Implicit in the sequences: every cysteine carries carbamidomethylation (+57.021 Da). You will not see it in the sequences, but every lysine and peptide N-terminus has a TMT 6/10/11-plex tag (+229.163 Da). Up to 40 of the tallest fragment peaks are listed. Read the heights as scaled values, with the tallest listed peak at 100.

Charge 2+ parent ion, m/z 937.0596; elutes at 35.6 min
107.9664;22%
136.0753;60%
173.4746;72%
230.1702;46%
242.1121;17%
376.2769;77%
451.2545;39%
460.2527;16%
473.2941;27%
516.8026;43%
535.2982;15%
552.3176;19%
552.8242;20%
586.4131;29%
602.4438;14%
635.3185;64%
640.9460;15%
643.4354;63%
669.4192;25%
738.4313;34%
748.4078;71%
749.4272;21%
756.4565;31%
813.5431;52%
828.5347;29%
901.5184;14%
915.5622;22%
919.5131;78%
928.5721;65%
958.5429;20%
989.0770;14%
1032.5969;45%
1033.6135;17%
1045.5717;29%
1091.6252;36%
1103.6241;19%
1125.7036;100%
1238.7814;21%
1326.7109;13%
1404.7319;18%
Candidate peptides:
* FEELPLSPELLK | 99%
Mods: only the fixed ones | Chemical formula: C83[13C]8H147N15[15N]2O24 | Precursor error: +1.7 ppm | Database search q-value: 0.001 | Source protein: RNA helicase (CHLRE_06g306850v5, A0A2K3DRJ8) | Protein positions: 107-118 | Organism: Chlamydomonas reinhardtii | Order not fixed by the main ion series: F1-E3, P5-L6, P8-E9
Annotated peaks: 376.28: y1, 602.44: y3, 828.53: y5, 915.56: y6, 1125.70: y8, 1238.78: y9, 635.32: b3, 748.41: b4, 958.54: b6, 1045.57: b7, 230.17: cleaved tag

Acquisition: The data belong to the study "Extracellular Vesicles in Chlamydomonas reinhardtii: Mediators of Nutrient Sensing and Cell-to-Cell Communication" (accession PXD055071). organism=Chlamydomonas reinhardtii. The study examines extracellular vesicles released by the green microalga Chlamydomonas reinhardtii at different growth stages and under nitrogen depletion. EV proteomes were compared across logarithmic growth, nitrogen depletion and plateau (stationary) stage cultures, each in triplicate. The sample: material: extracellular vesicles from culture medium. Protease: trypsin. Precursors were fragmented using HCD; instrument: Orbitrap Fusion.